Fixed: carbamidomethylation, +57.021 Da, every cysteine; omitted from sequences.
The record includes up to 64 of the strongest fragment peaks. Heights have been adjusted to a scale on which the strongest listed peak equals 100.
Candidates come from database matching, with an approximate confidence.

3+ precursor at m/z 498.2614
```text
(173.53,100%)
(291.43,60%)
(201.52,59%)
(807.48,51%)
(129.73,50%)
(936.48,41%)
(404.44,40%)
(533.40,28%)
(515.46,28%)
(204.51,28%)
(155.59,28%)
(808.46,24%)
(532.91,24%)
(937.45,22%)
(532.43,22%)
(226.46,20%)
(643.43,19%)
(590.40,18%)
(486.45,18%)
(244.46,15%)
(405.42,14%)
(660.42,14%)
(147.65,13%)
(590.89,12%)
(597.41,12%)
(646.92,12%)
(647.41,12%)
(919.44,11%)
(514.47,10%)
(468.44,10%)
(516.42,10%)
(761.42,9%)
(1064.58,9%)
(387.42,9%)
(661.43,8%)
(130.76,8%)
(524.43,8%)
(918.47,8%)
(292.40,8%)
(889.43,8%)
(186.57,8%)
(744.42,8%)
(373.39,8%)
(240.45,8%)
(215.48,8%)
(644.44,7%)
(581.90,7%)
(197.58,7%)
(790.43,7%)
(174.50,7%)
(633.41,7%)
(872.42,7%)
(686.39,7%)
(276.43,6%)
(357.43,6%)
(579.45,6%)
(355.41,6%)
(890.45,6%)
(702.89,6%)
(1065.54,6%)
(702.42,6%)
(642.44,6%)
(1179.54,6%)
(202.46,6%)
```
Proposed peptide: AELDKEFQQISGK
Confidence: confident, 99%
Chemical formula: C65H105N17O23
Theoretical neutral mass: 1491.7569 Da
Precursor mass error: +3.6 ppm
Share of listed intensity explained: 50%
Taxon: Trichodesmium erythraeum
Neutral mass: 1491.762 Da
Assignments: y2 at 204.51 | y3 at 291.43 | y5 at 532.43 | y6 at 660.42 | y7 at 807.48 | y8 at 936.48 | y9 at 1064.58 | y9^2 at 532.91 | y10^2 at 590.40 | y11^2 at 646.92 | b2 at 201.52 | b6 at 686.39 | y4-17 at 387.42 | y5-18 at 514.47 | y5-17 at 515.46 | y6-18 at 642.44 | y6-17 at 643.43 | y4 or y7^2 at 404.44 | y5-17+i at 516.42 | y6-17+i at 644.44 | y7+i at 808.46 | y8+i at 937.45 | y9+i at 1065.54

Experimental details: Organism(s): Trichodesmium erythraeum IMS101. Recorded for this sample: strain: IMS101. Protease used: trypsin. Instrument | Orbitrap Fusion. Expect fragment mass errors of up to 0.5 m/z.